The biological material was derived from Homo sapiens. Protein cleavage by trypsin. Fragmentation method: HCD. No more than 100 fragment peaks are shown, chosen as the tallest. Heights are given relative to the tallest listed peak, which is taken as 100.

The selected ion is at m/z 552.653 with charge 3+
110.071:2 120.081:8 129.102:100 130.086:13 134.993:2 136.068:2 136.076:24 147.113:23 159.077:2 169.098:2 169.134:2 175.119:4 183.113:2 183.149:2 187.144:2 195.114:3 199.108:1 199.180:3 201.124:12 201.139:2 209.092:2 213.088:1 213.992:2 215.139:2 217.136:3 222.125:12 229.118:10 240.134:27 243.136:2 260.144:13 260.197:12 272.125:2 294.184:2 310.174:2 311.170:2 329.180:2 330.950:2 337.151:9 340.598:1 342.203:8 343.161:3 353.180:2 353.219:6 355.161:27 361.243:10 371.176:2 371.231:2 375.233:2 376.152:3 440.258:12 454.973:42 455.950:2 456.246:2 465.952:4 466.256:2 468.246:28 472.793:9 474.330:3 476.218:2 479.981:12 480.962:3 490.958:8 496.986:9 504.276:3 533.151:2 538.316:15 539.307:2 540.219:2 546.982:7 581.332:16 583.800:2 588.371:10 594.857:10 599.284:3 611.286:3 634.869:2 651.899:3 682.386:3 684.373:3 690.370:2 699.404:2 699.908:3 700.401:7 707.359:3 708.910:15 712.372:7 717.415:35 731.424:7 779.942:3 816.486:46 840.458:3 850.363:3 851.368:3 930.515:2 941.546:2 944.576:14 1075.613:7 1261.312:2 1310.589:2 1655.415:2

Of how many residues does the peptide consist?
The peptide has 14 residues.

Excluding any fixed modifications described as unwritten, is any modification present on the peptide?
Yes. What should be reported: cyclisation to pyroglutamate on the N-terminus.

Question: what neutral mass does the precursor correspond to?
Take the m/z, subtract 1.00728, multiply what remains by 3, and you get 1654.937 Da.

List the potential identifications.
(-17.03)-QKDLIMKVENLTLK
Posterior probability: 99%
Not ruled out: none

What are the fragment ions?
- 129.10: y(1)-H2O
- 130.09: y(1)-NH3
- 147.11: y(1)
- 187.14: internal LT-CO
- 201.12: internal DL-CO
- 215.14: internal LT
- 222.13: b(2)-H2O
- 229.12: internal DL
- 240.13: b(2)
- 260.14: internal MK
- 260.20: y(2)
- 311.17: internal NLT-H2O
- 329.18: internal NLT
- 337.15: b(3)-H2O
- 342.20: internal DLI
- 343.16: internal VEN
- 355.16: b(3)
- 361.24: y(3)
- 456.25: internal VENL
- 468.25: b(4)
- 472.79: y(8)++
- 474.33: y(4)
- 538.32: y(9)++
- 546.98: prec-NH3+++
- 581.33: b(5)
- 588.37: y(5)
- 594.86: y(10)++
- 684.37: a(6)
- 690.37: b(12)-NH3++
- 699.40: y(6)-H2O
- 699.91: y(12)-H2O++
- 708.91: y(12)++
- 712.37: b(6)
- 717.42: y(6)
- 816.49: y(7)
- 840.46: b(7)
- 944.58: y(8)
- 1075.61: y(9)